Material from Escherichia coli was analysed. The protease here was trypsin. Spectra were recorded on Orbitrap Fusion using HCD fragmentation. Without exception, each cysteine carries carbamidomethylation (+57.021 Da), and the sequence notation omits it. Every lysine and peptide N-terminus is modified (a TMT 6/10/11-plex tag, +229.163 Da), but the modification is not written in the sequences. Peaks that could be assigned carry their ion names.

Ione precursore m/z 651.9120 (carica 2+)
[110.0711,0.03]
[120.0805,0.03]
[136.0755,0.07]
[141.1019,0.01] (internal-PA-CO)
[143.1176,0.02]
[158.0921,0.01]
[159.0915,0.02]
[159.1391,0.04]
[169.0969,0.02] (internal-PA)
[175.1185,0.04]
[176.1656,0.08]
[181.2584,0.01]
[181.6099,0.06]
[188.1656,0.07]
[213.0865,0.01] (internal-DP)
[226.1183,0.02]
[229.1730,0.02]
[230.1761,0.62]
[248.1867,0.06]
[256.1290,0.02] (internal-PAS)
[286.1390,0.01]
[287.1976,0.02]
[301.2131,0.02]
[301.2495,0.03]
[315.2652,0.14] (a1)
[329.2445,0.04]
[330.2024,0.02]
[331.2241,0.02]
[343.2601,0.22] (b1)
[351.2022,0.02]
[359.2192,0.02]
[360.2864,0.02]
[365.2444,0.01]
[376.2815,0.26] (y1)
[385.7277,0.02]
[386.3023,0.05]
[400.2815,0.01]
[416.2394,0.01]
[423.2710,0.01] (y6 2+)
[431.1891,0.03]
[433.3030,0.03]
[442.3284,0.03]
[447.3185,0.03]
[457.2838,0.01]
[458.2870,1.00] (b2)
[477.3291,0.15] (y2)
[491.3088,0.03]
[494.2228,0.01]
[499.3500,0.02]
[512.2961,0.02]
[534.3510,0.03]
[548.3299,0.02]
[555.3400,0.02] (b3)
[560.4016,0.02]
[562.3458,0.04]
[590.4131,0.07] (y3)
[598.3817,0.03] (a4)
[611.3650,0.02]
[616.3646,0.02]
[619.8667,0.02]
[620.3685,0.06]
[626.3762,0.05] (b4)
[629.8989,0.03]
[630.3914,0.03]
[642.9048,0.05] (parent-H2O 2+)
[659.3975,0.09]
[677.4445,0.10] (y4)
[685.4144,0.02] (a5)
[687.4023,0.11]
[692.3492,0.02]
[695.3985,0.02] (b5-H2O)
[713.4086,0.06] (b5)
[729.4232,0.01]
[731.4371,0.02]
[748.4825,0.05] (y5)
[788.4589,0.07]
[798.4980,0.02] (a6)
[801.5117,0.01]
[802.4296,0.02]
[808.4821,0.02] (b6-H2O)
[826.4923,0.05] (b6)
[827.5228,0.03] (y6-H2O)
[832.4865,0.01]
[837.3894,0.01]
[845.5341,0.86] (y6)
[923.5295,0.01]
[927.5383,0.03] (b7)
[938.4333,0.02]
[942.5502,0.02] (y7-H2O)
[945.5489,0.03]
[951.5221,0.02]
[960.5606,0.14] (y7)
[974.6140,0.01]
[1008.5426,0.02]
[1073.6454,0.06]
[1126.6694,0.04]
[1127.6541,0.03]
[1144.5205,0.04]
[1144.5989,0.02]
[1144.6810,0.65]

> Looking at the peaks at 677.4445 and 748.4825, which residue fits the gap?
Gap of 71.0380 observed, consistent with residue mass 71.0371 for alanine (A).

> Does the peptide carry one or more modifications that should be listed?
No, none.

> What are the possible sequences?
LDPASLTK
Confidence: 0.99